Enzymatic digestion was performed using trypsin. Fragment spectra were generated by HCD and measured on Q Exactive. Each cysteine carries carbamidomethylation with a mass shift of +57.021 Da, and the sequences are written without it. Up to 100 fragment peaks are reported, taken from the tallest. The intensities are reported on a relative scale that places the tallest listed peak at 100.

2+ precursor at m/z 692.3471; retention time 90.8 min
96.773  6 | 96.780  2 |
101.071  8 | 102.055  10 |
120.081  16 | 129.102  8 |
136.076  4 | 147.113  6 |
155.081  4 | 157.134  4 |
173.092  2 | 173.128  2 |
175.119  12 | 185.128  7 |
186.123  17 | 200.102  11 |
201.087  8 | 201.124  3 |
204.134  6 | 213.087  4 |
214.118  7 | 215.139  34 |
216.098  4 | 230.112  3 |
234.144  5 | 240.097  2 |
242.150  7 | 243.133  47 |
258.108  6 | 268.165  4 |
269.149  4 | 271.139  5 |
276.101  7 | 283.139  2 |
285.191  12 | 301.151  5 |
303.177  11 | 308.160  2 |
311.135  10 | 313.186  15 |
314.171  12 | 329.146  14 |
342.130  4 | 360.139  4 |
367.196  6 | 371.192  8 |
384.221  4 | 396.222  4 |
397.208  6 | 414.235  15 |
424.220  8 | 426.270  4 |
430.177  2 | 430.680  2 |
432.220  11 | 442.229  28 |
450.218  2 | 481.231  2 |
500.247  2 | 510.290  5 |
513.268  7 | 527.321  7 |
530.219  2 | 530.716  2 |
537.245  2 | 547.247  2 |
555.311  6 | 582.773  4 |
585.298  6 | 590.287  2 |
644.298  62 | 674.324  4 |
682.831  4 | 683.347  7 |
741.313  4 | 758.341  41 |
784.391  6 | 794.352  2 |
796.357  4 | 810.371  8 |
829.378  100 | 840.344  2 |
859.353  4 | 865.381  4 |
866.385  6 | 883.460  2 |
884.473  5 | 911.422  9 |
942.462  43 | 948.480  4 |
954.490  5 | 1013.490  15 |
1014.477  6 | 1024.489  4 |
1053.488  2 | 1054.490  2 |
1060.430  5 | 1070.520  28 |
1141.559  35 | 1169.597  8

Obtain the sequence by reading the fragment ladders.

The 2+ precursor at m/z 692.3471 corresponds to a neutral mass of 1382.680 Da.

Take water plus a proton (19.018) as the start and read the y series from the C-terminus:
y1 175.119: +156.101 = R
y2 303.177: +128.058 = Q
y3 432.220: +129.043 = E
y4 547.247: +115.027 = D
y5 644.298: +97.051 = P
y6 758.341: +114.043 = N
y7 829.378: +71.037 = A
y8 942.462: +113.084 = L/I
y9 1013.490: +71.028 = A
y10 1070.520: +57.030 = G
y11 1141.559: +71.039 = A
Difference between MH+ and the last y ion: 242.13 = a gap, perhaps E + L/I, or K + N

Take a proton (1.007) as the start and read the b series from the N-terminus:
b2 243.133: +242.126 = a gap, perhaps E + L/I, or K + N
b3 314.171: +71.038 = A
b4 371.192: +57.021 = G
b5 442.229: +71.037 = A
b6 555.311: +113.082 = L/I

Combined: [gap 242.126]AGALANPDEQR. These steps give only the mass of each gap. Read L as L or I.

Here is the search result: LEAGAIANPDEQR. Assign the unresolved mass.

LE weighs 242.127, for the gap of 242.126.
The whole peptide comes to 1382.679 Da, against 1382.680 measured.

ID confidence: almost certain, 99%
Interpreted peaks: 101.071 [Imm-Q]; 102.055 [Imm-E]; 157.134 [internal-AI-CO]; 173.092 [internal-EA-CO]; 175.119 [y1]; 185.128 [internal-AI]; 200.102 [internal-AGA]; 201.087 [internal-EA]; 213.087 [internal-PD]; 215.139 [a2]; 230.112 [internal-EQ-CO]; 240.097 [internal-EQ-H2O]; 242.150 [internal-GAI]; 243.133 [b2]; 258.108 [internal-EQ]; 283.139 [internal-ANP]; 303.177 [y2]; 313.186 [internal-AGAI]; 314.171 [b3]; 329.146 [internal-EAGA]; 342.130 [internal-PDE]; 371.192 [b4]; 396.222 [internal-IANP]; 414.235 [a5]; 424.220 [b5-H2O]; 432.220 [y3]; 442.229 [b5]; 527.321 [a6]; 530.219 [y4-NH3]; 547.247 [y4]; 555.311 [b6]; 644.298 [y5]; 683.347 [prec-H2O^2]; 741.313 [y6-NH3]; 758.341 [y6]; 829.378 [y7]; 942.462 [y8]; 1013.490 [y9]; 1053.488 [y10-NH3]; 1054.490 [y10-NH3 M+1]; 1070.520 [y10]; 1141.559 [y11]